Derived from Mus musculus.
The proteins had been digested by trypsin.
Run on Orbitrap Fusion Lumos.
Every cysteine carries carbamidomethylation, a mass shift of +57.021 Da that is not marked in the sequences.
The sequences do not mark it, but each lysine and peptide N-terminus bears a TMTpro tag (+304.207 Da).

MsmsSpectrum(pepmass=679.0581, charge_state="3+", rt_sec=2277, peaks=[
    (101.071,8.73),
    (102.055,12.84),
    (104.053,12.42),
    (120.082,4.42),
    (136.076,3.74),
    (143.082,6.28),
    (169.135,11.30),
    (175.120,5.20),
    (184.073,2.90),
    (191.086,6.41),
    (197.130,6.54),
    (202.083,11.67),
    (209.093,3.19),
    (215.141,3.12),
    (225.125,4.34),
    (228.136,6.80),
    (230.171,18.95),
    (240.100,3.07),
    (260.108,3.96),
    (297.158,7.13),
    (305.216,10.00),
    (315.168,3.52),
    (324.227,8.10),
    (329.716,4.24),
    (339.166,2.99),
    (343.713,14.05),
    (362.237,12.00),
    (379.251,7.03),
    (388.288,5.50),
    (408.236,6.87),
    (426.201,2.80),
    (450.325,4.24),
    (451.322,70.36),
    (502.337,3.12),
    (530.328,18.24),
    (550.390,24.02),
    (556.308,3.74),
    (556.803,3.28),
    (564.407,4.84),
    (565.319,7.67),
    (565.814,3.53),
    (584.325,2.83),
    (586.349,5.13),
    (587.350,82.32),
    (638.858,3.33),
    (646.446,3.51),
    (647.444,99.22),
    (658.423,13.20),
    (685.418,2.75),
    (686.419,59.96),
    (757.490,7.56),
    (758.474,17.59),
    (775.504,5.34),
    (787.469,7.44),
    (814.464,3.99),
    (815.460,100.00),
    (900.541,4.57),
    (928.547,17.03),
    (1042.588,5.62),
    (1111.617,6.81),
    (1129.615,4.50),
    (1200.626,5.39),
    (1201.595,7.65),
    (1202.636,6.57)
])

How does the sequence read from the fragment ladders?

The precursor sits at m/z 679.0581 with charge 3+, so the neutral mass is 2034.152 Da.

y series read C-terminus first; origin at water plus a proton (19.018):
y1 451.322: +432.304 = K(+304.21)
y2 550.390: +99.068 = V
y3 647.444: +97.054 = P
y4 775.504: +128.060 = Q
From the final y ion to the full peptide (MH+): 1259.66 = residues not identified by this step

Start at 1.007 (a proton) and follow the b series from the N-terminus:
b1 362.237: +361.230 = G with the terminal +304.21
b3 530.328: +168.091 = a gap (could be A + P, in either order)
b4 587.350: +57.022 = G
b5 686.419: +99.069 = V
b6 815.460: +129.041 = E
b7 928.547: +113.087 = L/I
b8 1042.588: +114.041 = N
b9 1129.615: +87.027 = S

Joining the ladders at b 1129.615 and y 775.504: 131.05 = M

The steps fix G[168.091 Da]GVELNSMQPVK, where a mass stands for residues that they leave open. L stands for leucine or isoleucine, which have the same mass.

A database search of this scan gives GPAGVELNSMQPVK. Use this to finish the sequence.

168.091 = PA (calculated 168.090)
Total: 2034.143 Da calculated, 2034.152 Da from the precursor.

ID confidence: confident
Fragment ions: 101.071 = imm(Q), 102.055 = imm(E), 104.053 = imm(M), 169.135 = int PV-CO, 184.073 = int NS-H2O, 197.130 = int PV, 202.083 = int NS, 228.136 = int LN, 260.108 = int MQ, 297.158 = int LNS-H2O, 305.216 = whole tag, 315.168 = int LNS, 324.227 = y3++, 362.237 = b1, 451.322 = y1, 502.337 = a3, 530.328 = b3, 550.390 = y2, 587.350 = b4, 647.444 = y3, 658.423 = a5, 686.419 = b5, 757.490 = y4-H2O, 758.474 = y4-NH3, 775.504 = y4, 787.469 = a6, 815.460 = b6, 928.547 = b7, 1042.588 = b8, 1111.617 = b9-H2O, 1129.615 = b9